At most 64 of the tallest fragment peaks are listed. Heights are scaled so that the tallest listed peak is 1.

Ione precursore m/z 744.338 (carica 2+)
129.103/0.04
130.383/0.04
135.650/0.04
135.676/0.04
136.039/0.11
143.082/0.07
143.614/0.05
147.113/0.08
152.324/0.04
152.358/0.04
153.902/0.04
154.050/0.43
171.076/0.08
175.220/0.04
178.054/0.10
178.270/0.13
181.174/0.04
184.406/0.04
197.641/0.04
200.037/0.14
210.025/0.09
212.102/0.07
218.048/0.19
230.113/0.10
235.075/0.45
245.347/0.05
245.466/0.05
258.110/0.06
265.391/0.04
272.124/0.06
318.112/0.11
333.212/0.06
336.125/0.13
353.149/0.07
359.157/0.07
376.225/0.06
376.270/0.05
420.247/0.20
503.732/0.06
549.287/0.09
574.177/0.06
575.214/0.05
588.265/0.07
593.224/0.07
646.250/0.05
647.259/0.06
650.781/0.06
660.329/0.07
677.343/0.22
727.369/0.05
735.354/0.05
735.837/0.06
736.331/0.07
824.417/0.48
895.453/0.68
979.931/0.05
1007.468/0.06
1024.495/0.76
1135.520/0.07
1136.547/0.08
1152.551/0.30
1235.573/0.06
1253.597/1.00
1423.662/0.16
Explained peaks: 147.113 y1, 333.212 y3, 420.247 y4, 549.287 y5, 677.343 y6, 824.417 y7, 895.453 y8, 1024.495 y9, 1152.551 y10, 1253.597 y11, 235.075 b2, 336.125 b3, 593.224 b5, 129.103 y1-H2O, 660.329 y6-NH3, 1007.468 y9-NH3, 1135.520 y10-NH3, 1235.573 y11-H2O, 171.076 b2-CH4SO, 272.124 b3-CH4SO, 318.112 b3-H2O, 575.214 b5-H2O, 646.250 b6-H2O, 735.837 precursor-NH3(2+), 212.102 internal TQ-H2O, 230.113 internal TQ, 258.110 internal QE, 359.157 internal TQE
Hits: {"SM(ox)TQEAFQESSVK": "99%"}
Mods: oxidation on M2; Formula: C61H98N16O25S; Calculated monoisotopic mass: 1486.6610 Da; Bonds covered: 10 of 12; Species: Mus musculus

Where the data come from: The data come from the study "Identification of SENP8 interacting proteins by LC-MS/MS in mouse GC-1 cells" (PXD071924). Organism of origin: Mus musculus. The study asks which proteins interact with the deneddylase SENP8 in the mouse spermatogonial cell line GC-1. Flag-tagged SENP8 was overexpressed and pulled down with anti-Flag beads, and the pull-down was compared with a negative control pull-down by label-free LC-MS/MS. Conditions of this sample: strain: GC-1 spermatogonial cell line; material: cell lysate; extract: anti-Flag immunoprecipitation, in-gel digest. enzyme=trypsin. The spectra were recorded on Orbitrap Fusion Lumos. Fragments with a clear isotope pattern were recalculated as singly charged ions.